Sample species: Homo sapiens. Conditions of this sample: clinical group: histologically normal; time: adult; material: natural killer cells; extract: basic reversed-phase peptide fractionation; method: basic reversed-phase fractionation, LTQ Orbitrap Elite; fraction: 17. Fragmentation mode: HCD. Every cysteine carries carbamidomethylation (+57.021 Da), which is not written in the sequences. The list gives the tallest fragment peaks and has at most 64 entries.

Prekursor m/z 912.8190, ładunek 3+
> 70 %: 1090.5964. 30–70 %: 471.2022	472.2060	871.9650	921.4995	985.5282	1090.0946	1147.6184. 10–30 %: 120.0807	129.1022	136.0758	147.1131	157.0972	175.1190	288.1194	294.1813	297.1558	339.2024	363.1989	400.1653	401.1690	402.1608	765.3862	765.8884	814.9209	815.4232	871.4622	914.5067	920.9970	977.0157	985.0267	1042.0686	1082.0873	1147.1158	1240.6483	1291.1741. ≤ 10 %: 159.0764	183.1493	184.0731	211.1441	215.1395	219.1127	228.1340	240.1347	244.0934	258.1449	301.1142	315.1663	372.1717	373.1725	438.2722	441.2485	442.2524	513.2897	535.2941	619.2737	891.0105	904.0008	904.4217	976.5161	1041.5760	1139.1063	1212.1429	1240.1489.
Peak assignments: 175.1190 = y1, 363.1989 = y3, 765.3862 = y14++, 814.9209 = y15++, 871.4622 = y16++, 920.9970 = y17++, 985.0267 = y18++, 1041.5760 = y19++, 1090.0946 = y20++, 1147.1158 = y21++, 1240.1489 = y23++, 157.0972 = b1, 258.1449 = b2, 315.1663 = b3, 976.5161 = y18-NH3++, 240.1347 = b2-H2O, 297.1558 = b3-H2O, 1090.5964 = b10-H2O, 129.1022 = a1, 288.1194 = internal TGE, 301.1142 = internal GEN, 339.2024 = internal PLQ, 402.1608 = internal TGEN, 438.2722 = internal PLQV, 765.8884 = y14++ iso1, 815.4232 = y15++ iso1, 871.9650 = y16++ iso1, 921.4995 = y17++ iso1, 977.0157 = y18-NH3++ iso1, 985.5282 = y18++ iso1, 1042.0686 = y19++ iso1, 1147.6184 = y21++ iso1, 1240.6483 = y23++ iso1
Suggested sequence: [+43.0058]-LTGENPLQVLVNAIINSGPREDSTR - 0.99
Explained intensity: 63%
Protein: Small ribosomal subunit protein uS7 (RPS5, P46782)
Location: 103-127